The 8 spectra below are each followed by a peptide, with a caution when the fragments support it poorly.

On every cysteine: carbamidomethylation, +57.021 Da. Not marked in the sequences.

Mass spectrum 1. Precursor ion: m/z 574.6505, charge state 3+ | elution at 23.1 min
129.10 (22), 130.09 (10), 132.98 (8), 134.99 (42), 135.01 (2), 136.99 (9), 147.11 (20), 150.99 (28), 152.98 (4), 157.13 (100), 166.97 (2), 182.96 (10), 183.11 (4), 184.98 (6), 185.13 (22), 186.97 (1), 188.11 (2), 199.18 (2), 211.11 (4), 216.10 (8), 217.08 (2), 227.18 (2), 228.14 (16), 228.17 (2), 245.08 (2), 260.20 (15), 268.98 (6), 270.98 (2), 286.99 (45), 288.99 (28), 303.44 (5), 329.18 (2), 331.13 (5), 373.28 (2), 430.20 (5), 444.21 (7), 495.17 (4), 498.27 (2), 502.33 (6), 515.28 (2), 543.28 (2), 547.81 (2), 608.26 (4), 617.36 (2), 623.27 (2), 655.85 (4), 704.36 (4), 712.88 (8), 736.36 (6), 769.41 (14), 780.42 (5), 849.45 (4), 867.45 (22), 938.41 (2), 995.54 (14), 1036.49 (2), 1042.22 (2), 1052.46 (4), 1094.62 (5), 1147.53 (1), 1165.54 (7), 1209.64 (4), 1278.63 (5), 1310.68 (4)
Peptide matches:
* AILNTDVKSYDEIIK: 0.99
Share of listed intensity explained: 58%
Peak identities:
129.10 22 y1-H2O
130.09 10 y1-NH3
132.98 8 none
134.99 42 none
135.01 2 none
136.99 9 none
147.11 20 y1
150.99 28 none
152.98 4 none
157.13 100 a2
166.97 2 none
182.96 10 none
183.11 4 none
184.98 6 none
185.13 22 b2
186.97 1 none
188.11 2 NT-CO internal
199.18 2 IL-CO internal
211.11 4 none
216.10 8 NT internal
217.08 2 TD internal
227.18 2 IL internal
228.14 16 LN internal
228.17 2 VK internal
245.08 2 DE internal
260.20 15 y2
268.98 6 none
270.98 2 none
286.99 45 none
288.99 28 none
303.44 5 none
329.18 2 LNT internal
331.13 5 NTD internal
373.28 2 y3
430.20 5 NTDV internal
444.21 7 none
495.17 4 SYDE internal
498.27 2 none
502.33 6 y4
515.28 2 none
543.28 2 none
547.81 2 y9++
608.26 4 none
617.36 2 y5
623.27 2 none
655.85 4 y11++
704.36 4 y12-NH3++
712.88 8 y12++
736.36 6 none
769.41 14 y13++
780.42 5 y6
849.45 4 y7-H2O
867.45 22 y7
938.41 2 none
995.54 14 y8
1036.49 2 none
1042.22 2 none
1052.46 4 none
1094.62 5 y9
1147.53 1 none
1165.54 7 none
1209.64 4 y10
1278.63 5 none
1310.68 4 y11

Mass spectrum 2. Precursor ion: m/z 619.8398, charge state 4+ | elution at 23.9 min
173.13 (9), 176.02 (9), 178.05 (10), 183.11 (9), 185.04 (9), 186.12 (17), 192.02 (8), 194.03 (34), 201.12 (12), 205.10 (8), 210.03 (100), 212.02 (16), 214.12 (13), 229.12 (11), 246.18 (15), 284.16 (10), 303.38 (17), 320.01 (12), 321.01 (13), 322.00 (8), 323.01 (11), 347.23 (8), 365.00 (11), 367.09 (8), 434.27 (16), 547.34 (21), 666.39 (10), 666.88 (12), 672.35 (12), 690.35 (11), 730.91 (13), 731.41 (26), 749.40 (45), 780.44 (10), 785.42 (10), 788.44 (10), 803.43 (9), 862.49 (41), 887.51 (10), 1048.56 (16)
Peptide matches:
* MTKLESLNVELNNKISDISTVK: 0.99
Share of listed intensity explained: 36%
Peak identities:
173.13 9 none
176.02 9 none
178.05 10 none
183.11 9 none
185.04 9 none
186.12 17 none
192.02 8 none
194.03 34 none
201.12 12 none
205.10 8 a2
210.03 100 none
212.02 16 none
214.12 13 none
229.12 11 none
246.18 15 y2
284.16 10 none
303.38 17 none
320.01 12 none
321.01 13 none
322.00 8 none
323.01 11 none
347.23 8 y3
365.00 11 none
367.09 8 none
434.27 16 y4
547.34 21 y5
666.39 10 y12++
666.88 12 none
672.35 12 b6-H2O
690.35 11 b6
730.91 13 y13++
731.41 26 none
749.40 45 y7
780.44 10 y14++
785.42 10 b7-H2O
788.44 10 none
803.43 9 b7
862.49 41 y8
887.51 10 none
1048.56 16 none

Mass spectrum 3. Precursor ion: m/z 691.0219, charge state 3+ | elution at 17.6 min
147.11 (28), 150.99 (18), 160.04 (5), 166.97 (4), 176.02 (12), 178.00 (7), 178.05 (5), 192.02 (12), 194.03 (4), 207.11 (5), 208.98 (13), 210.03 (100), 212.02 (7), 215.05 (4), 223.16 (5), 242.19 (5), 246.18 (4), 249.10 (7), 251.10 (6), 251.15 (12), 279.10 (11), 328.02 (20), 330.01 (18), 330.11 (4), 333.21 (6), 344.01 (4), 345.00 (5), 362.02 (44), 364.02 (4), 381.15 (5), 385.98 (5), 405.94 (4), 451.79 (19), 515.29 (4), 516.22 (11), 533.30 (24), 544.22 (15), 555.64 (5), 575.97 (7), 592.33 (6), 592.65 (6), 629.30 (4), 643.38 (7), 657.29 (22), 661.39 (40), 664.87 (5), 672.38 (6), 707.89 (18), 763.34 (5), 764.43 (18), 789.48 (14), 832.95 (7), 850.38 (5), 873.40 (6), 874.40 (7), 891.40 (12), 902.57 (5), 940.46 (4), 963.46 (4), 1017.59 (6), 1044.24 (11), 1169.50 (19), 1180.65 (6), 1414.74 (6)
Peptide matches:
* YDQHLSFYDLKKAESVK: 0.99
Share of listed intensity explained: 49%
Peak identities:
147.11 28 y1
150.99 18 none
160.04 5 none
166.97 4 none
176.02 12 none
178.00 7 none
178.05 5 none
192.02 12 none
194.03 4 none
207.11 5 none
208.98 13 none
210.03 100 none
212.02 7 none
215.05 4 none
223.16 5 HL-CO internal
242.19 5 LK internal
246.18 4 y2
249.10 7 none
251.10 6 a2
251.15 12 HL internal
279.10 11 b2
328.02 20 none
330.01 18 none
330.11 4 none
333.21 6 y3
344.01 4 none
345.00 5 none
362.02 44 none
364.02 4 none
381.15 5 DQH internal
385.98 5 none
405.94 4 none
451.79 19 y8++
515.29 4 y5-H2O
516.22 11 a4
533.30 24 y5
544.22 15 b4
555.64 5 y14+++
575.97 7 none
592.33 6 none
592.65 6 none
629.30 4 a5
643.38 7 y6-H2O
657.29 22 b5
661.39 40 y6
664.87 5 none
672.38 6 none
707.89 18 y12++
763.34 5 none
764.43 18 y13++
789.48 14 y7
832.95 7 y14++
850.38 5 none
873.40 6 b7-H2O
874.40 7 b7-H2O iso1
891.40 12 b7
902.57 5 y8
940.46 4 none
963.46 4 none
1017.59 6 y9
1044.24 11 none
1169.50 19 b9
1180.65 6 y10
1414.74 6 y12

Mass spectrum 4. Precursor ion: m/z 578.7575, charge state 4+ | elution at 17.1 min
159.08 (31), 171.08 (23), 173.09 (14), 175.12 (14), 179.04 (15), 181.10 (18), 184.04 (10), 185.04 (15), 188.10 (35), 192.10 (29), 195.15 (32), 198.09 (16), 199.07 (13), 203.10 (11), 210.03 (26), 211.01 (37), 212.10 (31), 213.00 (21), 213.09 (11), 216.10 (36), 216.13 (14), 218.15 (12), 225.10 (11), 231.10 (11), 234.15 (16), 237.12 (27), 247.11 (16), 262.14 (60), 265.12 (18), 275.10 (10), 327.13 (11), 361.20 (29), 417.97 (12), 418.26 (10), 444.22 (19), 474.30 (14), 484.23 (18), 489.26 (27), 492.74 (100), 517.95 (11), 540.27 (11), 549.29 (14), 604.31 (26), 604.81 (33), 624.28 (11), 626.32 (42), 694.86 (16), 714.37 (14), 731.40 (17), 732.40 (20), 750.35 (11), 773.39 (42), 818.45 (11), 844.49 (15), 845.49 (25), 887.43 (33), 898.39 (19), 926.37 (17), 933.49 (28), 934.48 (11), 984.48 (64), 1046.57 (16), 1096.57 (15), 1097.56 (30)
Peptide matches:
* GTYTGETSKGEFKDWDEM(+15.99)SK: 0.60
Peak identities:
159.08 31 b2
171.08 23 none
173.09 14 none
175.12 14 none
179.04 15 none
181.10 18 none
184.04 10 none
185.04 15 none
188.10 35 none
192.10 29 none
195.15 32 none
198.09 16 none
199.07 13 none
203.10 11 none
210.03 26 none
211.01 37 none
212.10 31 none
213.00 21 none
213.09 11 none
216.10 36 none
216.13 14 y2-H2O
218.15 12 none
225.10 11 none
231.10 11 none
234.15 16 y2
237.12 27 none
247.11 16 none
262.14 60 none
265.12 18 none
275.10 10 none
327.13 11 none
361.20 29 none
417.97 12 none
418.26 10 none
444.22 19 none
474.30 14 none
484.23 18 none
489.26 27 none
492.74 100 none
517.95 11 none
540.27 11 none
549.29 14 none
604.31 26 none
604.81 33 none
624.28 11 none
626.32 42 none
694.86 16 none
714.37 14 none
731.40 17 none
732.40 20 none
750.35 11 none
773.39 42 none
818.45 11 none
844.49 15 none
845.49 25 none
887.43 33 none
898.39 19 none
926.37 17 y7
933.49 28 none
934.48 11 none
984.48 64 none
1046.57 16 none
1096.57 15 none
1097.56 30 none

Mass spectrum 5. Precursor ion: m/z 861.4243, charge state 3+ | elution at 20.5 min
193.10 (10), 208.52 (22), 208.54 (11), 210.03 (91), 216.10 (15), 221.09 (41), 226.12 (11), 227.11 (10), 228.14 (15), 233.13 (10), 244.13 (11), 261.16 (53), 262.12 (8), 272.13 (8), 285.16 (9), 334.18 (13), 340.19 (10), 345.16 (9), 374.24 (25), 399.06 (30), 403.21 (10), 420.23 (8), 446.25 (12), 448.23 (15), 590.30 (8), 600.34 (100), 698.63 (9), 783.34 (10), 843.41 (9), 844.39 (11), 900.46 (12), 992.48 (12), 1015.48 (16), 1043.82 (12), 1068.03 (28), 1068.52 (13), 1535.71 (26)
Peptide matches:
* YGLNPYGKLSWCKDGQDPEINK: 0.90
Share of listed intensity explained: 52%
Peak identities:
193.10 10 a2
208.52 22 none
208.54 11 none
210.03 91 none
216.10 15 none
221.09 41 b2
226.12 11 none
227.11 10 PE internal
228.14 15 LN internal
233.13 10 none
244.13 11 y2-NH3
261.16 53 y2
262.12 8 none
272.13 8 none
285.16 9 GLN internal
334.18 13 b3
340.19 10 PEI internal
345.16 9 none
374.24 25 y3
399.06 30 none
403.21 10 none
420.23 8 none
446.25 12 PYGK internal
448.23 15 b4
590.30 8 none
600.34 100 y5
698.63 9 none
783.34 10 none
843.41 9 none
844.39 11 none
900.46 12 y8
992.48 12 none
1015.48 16 y9
1043.82 12 none
1068.03 28 y18++
1068.52 13 none
1535.71 26 none

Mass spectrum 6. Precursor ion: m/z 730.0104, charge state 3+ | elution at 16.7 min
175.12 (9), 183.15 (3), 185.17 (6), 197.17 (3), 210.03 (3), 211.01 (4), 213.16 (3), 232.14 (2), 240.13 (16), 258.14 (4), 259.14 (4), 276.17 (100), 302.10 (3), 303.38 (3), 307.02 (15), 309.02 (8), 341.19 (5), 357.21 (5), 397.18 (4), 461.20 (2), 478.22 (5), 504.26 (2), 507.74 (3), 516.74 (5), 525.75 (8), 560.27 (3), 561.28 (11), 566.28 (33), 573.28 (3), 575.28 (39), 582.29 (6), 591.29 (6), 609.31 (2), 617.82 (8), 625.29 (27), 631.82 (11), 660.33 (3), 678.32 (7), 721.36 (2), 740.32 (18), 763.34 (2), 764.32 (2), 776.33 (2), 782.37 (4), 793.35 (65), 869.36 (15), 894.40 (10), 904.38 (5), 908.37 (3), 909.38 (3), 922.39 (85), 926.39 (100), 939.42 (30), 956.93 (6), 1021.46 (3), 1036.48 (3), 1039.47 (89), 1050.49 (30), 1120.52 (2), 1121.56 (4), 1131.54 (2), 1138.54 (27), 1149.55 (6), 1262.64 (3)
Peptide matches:
* SPRYSSDEKVLGEDFSDTR: 0.99
Share of listed intensity explained: 87%
Peak identities:
175.12 9 y1
183.15 3 none
185.17 6 VL-CO internal
197.17 3 none
210.03 3 none
211.01 4 none
213.16 3 VL internal
232.14 2 none
240.13 16 EK-H2O internal
258.14 4 EK internal
259.14 4 y2-NH3
276.17 100 y2
302.10 3 GED internal
303.38 3 none
307.02 15 none
309.02 8 none
341.19 5 b3
357.21 5 EKV internal
397.18 4 b7++
461.20 2 y4-NH3
478.22 5 y4
504.26 2 b4
507.74 3 none
516.74 5 b9-H2O++
525.75 8 b9++
560.27 3 none
561.28 11 none
566.28 33 b10-H2O++
573.28 3 b5-H2O
575.28 39 b10++
582.29 6 none
591.29 6 b5
609.31 2 none
617.82 8 none
625.29 27 y5
631.82 11 b11++
660.33 3 b12++
678.32 7 b6
721.36 2 none
740.32 18 y6
763.34 2 none
764.32 2 none
776.33 2 b7-NH3
782.37 4 b14++
793.35 65 b7
869.36 15 y7
894.40 10 a8
904.38 5 b8-H2O
908.37 3 y8-H2O
909.38 3 none
922.39 85 b8
926.39 100 y8
939.42 30 none
956.93 6 b17++
1021.46 3 y9-H2O
1036.48 3 none
1039.47 89 y9
1050.49 30 b9
1120.52 2 y10-H2O
1121.56 4 a10
1131.54 2 b10-H2O
1138.54 27 y10
1149.55 6 b10
1262.64 3 b11

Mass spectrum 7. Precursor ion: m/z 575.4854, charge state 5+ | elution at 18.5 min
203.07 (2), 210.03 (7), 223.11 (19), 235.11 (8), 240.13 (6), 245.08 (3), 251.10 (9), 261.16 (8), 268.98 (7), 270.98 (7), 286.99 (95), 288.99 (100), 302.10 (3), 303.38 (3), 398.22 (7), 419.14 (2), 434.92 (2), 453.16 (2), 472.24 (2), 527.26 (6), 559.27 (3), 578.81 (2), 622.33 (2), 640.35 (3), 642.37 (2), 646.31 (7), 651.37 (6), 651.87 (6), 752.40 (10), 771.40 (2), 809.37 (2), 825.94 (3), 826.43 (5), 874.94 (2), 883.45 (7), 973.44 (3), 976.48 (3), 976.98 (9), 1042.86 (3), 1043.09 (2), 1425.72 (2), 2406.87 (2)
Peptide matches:
* YSSDEKVLGEDFSDTRLYKIEHNK: 0.99
Share of listed intensity explained: 28%
Peak identities:
203.07 2 none
210.03 7 none
223.11 19 a2
235.11 8 none
240.13 6 none
245.08 3 none
251.10 9 b2
261.16 8 y2
268.98 7 none
270.98 7 none
286.99 95 none
288.99 100 none
302.10 3 GED internal
303.38 3 none
398.22 7 y3
419.14 2 SSDE internal
434.92 2 none
453.16 2 b4
472.24 2 DEKV internal
527.26 6 y4
559.27 3 none
578.81 2 none
622.33 2 y5-H2O
640.35 3 y5
642.37 2 y10-H2O++
646.31 7 none
651.37 6 y10++
651.87 6 y10++ iso1
752.40 10 y12++
771.40 2 none
809.37 2 b7
825.94 3 y13++
826.43 5 y13++ iso1
874.94 2 y14-NH3++
883.45 7 y14++
973.44 3 none
976.48 3 y16++
976.98 9 none
1042.86 3 none
1043.09 2 none
1425.72 2 none
2406.87 2 none

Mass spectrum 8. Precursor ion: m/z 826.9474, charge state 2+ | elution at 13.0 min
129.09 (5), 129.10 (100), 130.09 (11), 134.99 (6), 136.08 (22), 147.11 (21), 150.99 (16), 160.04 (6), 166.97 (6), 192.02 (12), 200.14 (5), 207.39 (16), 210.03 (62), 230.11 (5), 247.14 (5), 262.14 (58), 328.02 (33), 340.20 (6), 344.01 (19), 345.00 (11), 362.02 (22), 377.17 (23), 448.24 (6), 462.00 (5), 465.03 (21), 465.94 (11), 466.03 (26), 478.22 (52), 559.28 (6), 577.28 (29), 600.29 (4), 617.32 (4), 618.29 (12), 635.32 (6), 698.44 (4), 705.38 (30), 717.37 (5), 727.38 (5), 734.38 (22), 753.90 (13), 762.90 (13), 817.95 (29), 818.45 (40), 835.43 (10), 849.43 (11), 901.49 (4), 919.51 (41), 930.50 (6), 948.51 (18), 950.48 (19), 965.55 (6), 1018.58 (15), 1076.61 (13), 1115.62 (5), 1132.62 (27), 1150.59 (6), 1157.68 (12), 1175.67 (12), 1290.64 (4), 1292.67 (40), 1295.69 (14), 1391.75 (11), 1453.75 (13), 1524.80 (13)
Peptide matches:
* KAGTYNVTLKVTDDK: 0.99
Share of listed intensity explained: 65%
Peak identities:
129.09 5 none
129.10 100 y1-H2O
130.09 11 y1-NH3
134.99 6 none
136.08 22 imm Y
147.11 21 y1
150.99 16 none
160.04 6 none
166.97 6 none
192.02 12 none
200.14 5 b2
207.39 16 none
210.03 62 none
230.11 5 AGT internal
247.14 5 none
262.14 58 y2
328.02 33 none
340.20 6 b4-H2O
344.01 19 none
345.00 11 none
362.02 22 none
377.17 23 y3
448.24 6 none
462.00 5 none
465.03 21 none
465.94 11 none
466.03 26 none
478.22 52 y4
559.28 6 y5-H2O
577.28 29 y5
600.29 4 none
617.32 4 none
618.29 12 b6-NH3
635.32 6 b6
698.44 4 none
705.38 30 y6
717.37 5 b7-NH3
727.38 5 y13++
734.38 22 b7
753.90 13 b14++
762.90 13 y14++
817.95 29 prec-H2O++
818.45 40 prec-H2O++ iso1
835.43 10 b8
849.43 11 none
901.49 4 y8-H2O
919.51 41 y8
930.50 6 b9-H2O
948.51 18 b9
950.48 19 none
965.55 6 none
1018.58 15 y9
1076.61 13 b10
1115.62 5 none
1132.62 27 y10
1150.59 6 none
1157.68 12 b11-H2O
1175.67 12 b11
1290.64 4 none
1292.67 40 none
1295.69 14 y11
1391.75 11 b13
1453.75 13 y13
1524.80 13 y14

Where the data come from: enzyme=trypsin. The spectra come from Q Exactive HF, and fragmentation was by HCD.